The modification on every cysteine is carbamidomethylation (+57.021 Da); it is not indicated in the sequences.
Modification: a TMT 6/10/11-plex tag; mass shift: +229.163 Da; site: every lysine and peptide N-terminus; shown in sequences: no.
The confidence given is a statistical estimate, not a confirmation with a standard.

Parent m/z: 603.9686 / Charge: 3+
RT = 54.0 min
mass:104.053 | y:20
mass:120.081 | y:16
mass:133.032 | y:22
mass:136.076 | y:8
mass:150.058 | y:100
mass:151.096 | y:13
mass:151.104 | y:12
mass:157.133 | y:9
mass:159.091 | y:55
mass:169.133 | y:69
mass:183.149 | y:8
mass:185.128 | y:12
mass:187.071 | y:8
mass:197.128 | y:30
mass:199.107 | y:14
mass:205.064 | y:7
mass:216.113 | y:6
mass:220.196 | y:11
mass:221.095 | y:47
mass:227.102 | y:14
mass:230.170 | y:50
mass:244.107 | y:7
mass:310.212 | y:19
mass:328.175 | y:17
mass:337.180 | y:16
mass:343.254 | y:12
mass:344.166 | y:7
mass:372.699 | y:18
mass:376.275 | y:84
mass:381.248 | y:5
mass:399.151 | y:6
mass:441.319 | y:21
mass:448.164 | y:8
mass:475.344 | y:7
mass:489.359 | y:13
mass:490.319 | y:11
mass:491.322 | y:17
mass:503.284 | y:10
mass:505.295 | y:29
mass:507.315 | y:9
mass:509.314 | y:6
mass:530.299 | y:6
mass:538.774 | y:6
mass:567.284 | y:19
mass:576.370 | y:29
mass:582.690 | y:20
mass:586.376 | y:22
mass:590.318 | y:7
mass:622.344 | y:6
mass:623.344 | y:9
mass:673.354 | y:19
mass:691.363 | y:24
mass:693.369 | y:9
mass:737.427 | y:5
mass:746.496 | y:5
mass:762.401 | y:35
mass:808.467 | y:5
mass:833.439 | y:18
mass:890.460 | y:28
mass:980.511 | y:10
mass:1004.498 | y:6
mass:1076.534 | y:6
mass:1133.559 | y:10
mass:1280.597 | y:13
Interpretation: ICSTAAGWGM[Oxidation]PVLAM
Confidence: 99%
Theoretical neutral mass: 1808.8826 Da
Precursor error: +0.7 ppm
Matched intensity: 43%
Bonds covered: 12 of 14
Protein: 2-amino-3,7-dideoxy-D-threo-hept-6-ulosonate synthase (DQK91_05055, A0A6P1ZNY8)
Residues: 130-144
Observed mass: 1808.884 Da
Peptide ends: one end was not made by the enzyme
Labelled peaks: 104.053 -> immonium M, 150.058 -> y1, 159.091 -> immonium W, 221.095 -> y2, 230.170 -> whole tag, 310.212 -> PVL internal, 343.254 -> b1, 344.166 -> M[Oxidation]PV internal, 381.248 -> PVLA internal, 448.164 -> GWGM[Oxidation] internal, 503.284 -> b2, 530.299 -> y5, 590.318 -> b3, 673.354 -> b4-H2O, 691.363 -> b4, 762.401 -> b5, 833.439 -> b6, 890.460 -> b7, 1076.534 -> b8, 1133.559 -> b9, 1280.597 -> b10

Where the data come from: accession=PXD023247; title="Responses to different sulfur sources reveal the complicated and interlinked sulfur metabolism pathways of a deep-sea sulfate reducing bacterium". Derived from Oceanidesulfovibrio marinus. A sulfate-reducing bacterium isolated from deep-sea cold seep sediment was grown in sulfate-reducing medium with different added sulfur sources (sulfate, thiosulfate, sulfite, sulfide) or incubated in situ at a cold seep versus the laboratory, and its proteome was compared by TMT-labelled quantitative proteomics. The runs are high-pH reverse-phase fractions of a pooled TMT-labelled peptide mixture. Recorded for this sample: run type: fraction series; strain: CS1; material: cells. The protease here was trypsin. MS instrument: Q Exactive Plus | fragmentation: HCD.